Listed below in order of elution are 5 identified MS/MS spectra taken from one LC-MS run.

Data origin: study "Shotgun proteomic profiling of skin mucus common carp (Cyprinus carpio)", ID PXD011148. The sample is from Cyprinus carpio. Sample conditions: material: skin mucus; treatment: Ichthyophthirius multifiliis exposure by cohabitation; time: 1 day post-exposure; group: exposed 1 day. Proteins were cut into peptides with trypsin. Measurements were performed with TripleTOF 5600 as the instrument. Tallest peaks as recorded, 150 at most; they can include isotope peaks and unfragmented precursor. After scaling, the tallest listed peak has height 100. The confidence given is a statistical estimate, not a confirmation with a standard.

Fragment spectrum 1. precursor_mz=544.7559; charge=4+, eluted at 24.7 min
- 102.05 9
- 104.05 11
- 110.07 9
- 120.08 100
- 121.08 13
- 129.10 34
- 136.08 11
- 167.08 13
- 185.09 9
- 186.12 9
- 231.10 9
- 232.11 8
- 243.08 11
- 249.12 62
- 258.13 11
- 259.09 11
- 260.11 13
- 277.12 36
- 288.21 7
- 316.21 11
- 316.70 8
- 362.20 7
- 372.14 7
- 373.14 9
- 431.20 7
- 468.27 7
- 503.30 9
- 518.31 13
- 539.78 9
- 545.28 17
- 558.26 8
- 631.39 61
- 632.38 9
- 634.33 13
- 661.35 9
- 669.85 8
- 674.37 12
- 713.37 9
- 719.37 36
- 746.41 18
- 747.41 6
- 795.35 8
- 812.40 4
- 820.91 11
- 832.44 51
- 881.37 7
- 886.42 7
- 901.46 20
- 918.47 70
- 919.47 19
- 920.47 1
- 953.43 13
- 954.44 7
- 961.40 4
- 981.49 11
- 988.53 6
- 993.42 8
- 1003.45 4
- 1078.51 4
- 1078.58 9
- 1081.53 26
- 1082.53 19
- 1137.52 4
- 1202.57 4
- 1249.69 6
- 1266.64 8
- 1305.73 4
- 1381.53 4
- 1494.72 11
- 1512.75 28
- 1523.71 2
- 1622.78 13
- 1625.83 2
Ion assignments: y3 (362.20), y4 (518.31), y5 (631.39), y6 (746.41), y8 (918.47), y9 (1081.53), y11 (1266.64), b2 (277.12), y1-H2O (129.10), y8-NH3 (901.46), y14-NH3 (1494.72), y15-NH3 (1622.78), a2 (249.12), internal EE (259.09), internal MQ (260.11), immonium E (102.05), immonium M (104.05), immonium F (120.08), immonium Y (136.08), immonium F M+1 (121.08), y6 M+1 (747.41), y8 M+1 (919.47), y8 M+2 (920.47), y9 M+1 (1082.53)
Candidate: FEEMQSSAGKYGDDLRNTK, probability 90%
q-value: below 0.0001

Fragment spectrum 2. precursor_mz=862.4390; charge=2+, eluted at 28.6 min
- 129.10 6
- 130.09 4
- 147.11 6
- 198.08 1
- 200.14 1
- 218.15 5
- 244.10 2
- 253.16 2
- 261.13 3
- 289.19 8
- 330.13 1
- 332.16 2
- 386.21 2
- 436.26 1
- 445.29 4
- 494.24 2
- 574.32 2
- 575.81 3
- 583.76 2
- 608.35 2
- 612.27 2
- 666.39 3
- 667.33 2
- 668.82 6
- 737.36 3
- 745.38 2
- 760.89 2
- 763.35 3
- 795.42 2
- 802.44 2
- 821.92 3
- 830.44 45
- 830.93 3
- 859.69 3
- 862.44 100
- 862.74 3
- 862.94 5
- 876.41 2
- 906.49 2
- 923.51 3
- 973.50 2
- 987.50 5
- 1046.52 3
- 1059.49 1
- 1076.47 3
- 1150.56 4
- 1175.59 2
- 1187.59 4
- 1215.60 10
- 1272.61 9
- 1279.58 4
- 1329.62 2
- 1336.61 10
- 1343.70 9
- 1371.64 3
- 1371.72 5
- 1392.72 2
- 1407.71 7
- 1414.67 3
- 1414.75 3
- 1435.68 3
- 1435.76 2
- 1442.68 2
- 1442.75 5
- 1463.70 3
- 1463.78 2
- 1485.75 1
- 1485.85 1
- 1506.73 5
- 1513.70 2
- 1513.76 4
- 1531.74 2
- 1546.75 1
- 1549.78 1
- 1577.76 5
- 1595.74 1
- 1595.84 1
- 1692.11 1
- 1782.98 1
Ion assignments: y1 (147.11), y2 (218.15), y3 (289.19), y5 (445.29), y6 (574.32), y10(2+) (575.81), y12 (1392.72), b2 (261.13), b3 (332.16), b8 (987.50), b9 (1150.56), b10 (1279.58), b11 (1336.61), b11(2+) (668.82), b12 (1435.68), b13 (1506.73), b14 (1577.76), y1-H2O (129.10), y1-NH3 (130.09), b6-CH4SO (666.39), b10-CH4SO (1215.60), b14-CH4SO (1513.76), a14 (1549.78), p-CH4SO(2+) (830.44), p(2+) (862.44), p(2+) M+1 (862.94)
Candidate: IM(ox)AEIREQYEGVAAK, probability 99%
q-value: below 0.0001

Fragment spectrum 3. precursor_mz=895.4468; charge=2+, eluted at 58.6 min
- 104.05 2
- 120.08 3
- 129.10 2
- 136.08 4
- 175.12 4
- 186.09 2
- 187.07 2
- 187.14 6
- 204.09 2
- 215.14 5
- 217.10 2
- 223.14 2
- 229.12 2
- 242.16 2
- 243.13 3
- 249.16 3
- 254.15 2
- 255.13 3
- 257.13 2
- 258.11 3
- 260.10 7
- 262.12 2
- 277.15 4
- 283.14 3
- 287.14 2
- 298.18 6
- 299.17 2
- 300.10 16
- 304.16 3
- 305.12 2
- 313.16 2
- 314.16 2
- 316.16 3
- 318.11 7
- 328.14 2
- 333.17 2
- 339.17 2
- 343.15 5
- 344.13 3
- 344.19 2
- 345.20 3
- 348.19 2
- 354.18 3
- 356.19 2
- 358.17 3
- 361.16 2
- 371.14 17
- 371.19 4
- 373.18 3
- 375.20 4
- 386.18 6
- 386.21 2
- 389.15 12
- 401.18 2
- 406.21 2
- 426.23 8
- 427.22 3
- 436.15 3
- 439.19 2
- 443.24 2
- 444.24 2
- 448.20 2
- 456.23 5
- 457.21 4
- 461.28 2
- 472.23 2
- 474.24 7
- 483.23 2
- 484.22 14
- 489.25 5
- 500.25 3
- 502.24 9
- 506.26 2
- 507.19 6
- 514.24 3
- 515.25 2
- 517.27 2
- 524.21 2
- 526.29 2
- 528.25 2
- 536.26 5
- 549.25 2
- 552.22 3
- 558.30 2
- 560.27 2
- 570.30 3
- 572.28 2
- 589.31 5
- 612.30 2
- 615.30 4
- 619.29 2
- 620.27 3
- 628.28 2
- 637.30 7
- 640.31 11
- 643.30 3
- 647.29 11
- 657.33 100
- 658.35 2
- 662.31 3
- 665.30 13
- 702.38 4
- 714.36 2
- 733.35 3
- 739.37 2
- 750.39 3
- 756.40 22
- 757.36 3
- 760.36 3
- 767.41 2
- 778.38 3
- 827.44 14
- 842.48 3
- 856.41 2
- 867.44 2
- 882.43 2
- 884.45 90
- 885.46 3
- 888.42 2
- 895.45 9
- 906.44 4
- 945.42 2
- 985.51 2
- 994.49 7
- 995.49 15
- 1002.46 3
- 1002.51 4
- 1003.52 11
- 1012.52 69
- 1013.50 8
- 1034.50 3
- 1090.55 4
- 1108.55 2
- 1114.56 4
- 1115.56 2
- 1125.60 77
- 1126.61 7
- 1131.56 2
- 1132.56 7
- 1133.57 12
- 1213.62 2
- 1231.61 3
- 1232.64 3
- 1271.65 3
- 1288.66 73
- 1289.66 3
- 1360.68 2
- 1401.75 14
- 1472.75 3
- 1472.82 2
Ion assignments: y1 (175.12), y2 (304.16), y3 (375.20), y4 (489.25), y5 (560.27), y6 (657.33), y7 (756.40), y8 (827.44), y9 (884.45), y10 (1012.52), y11 (1125.60), y12 (1288.66), y13 (1401.75), b2 (187.07), b3 (318.11), b4 (389.15), b5 (502.24), b6 (665.30), b7 (778.38), b8 (906.44), b10 (1034.50), b11 (1133.57), y2-NH3 (287.14), y3-NH3 (358.17), y6-NH3 (640.31), y7-NH3 (739.37), y9-NH3 (867.44), y10-H2O (994.49), y10-NH3 (995.49), y12-NH3 (1271.65), b3-H2O (300.10), b4-H2O (371.14), b5-H2O (484.22), b6-H2O (647.29), b7-H2O (760.36), b8-H2O (888.42), a5 (474.24), a6 (637.30), a7 (750.39), p(2+) (895.45), internal QG (186.09), internal LY-CO (249.16), internal QGA (257.13), internal LY (277.15), internal PAN (283.14), internal LQG (299.17), immonium M (104.05), immonium Y (136.08), y9 M+1 (885.46), y11 M+1 (1126.61), y12 M+1 (1289.66)
Candidate: EGMALYLQGAVPANAER, probability 99%
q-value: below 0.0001

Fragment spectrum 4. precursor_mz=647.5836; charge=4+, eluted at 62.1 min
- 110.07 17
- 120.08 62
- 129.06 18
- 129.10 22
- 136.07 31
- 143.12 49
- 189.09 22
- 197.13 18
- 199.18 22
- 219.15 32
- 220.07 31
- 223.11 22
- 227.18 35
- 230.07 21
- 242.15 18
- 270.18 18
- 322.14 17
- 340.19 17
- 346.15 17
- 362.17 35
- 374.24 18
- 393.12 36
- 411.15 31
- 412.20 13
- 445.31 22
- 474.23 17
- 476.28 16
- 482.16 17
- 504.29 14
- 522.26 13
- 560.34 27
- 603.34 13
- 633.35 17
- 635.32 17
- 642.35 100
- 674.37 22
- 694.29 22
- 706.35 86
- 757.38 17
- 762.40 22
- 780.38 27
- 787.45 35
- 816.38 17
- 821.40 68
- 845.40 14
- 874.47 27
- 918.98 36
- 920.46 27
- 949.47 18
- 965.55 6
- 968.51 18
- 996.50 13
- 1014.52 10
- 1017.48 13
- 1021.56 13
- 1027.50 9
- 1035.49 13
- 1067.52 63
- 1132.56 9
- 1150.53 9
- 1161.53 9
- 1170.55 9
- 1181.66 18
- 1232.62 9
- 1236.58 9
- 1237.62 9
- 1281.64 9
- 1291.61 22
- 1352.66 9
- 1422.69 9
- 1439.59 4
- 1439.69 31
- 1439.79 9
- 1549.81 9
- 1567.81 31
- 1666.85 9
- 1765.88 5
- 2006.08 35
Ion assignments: y4 (445.31), y5 (560.34), y6 (674.37), y7 (787.45), y9 (1021.56), y11 (1237.62), y12 (1352.66), y13 (1439.69), y14 (1567.81), y15 (1666.85), y17(2+) (918.98), y18(2+) (968.51), y1-H2O (129.10), y13-NH3 (1422.69), y14-H2O (1549.81), y16-H2O(2+) (874.47), a2 (143.12), internal AVA (242.15), internal VAV (270.18), internal C(cam)SYA (482.16), immonium F (120.08), immonium Y (136.07)
Candidate: AVC(cam)SYAVAVVKSDTDFSINDLKGK, probability 99%
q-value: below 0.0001

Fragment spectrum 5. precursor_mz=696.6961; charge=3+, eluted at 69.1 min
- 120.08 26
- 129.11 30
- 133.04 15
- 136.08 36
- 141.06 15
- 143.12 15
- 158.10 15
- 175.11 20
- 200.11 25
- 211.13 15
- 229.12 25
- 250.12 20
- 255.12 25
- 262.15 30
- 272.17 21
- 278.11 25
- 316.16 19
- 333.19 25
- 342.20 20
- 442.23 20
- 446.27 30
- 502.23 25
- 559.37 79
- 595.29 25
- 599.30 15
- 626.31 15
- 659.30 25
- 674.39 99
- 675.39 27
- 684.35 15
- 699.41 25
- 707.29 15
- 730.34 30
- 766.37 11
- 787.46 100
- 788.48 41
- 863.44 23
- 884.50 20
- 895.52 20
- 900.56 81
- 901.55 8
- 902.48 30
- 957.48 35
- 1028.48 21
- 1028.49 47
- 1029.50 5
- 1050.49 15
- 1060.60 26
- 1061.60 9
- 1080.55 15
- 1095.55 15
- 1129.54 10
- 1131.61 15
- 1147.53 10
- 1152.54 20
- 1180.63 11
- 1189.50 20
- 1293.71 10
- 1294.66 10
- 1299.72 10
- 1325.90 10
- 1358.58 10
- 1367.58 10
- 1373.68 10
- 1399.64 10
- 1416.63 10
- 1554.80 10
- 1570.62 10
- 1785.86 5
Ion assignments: y2 (262.15), y3 (333.19), y4 (446.27), y5 (559.37), y6 (674.39), y7 (787.46), y8 (900.56), y9 (1060.60), y10 (1131.61), b10 (957.48), b11 (1028.49), y3-NH3 (316.16), a2 (158.10), internal LID (342.20), y6 M+1 (675.39), b11 M+1 (1029.50), y9 M+1 (1061.60)
Candidate: NAIKGAGTDEAC(cam)LIDILASR, probability 90%
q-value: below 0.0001